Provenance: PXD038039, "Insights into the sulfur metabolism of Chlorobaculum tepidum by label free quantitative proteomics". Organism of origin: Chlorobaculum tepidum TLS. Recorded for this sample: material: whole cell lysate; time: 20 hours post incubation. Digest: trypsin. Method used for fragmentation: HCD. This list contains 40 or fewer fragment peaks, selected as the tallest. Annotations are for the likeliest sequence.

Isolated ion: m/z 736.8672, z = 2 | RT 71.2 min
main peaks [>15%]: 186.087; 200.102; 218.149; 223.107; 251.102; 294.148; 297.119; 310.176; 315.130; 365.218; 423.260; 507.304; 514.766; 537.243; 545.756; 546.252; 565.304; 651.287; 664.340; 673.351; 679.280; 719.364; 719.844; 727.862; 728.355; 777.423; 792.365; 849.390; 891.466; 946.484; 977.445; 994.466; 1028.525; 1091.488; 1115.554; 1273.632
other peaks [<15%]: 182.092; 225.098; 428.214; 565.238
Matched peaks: y8 at 946.484; b2 at 251.102; a2 at 223.107; precursor-H2O++ at 727.862; precursor-NH3++ at 728.355
Best candidate: SYYLGDQEELKK - tentative, 60%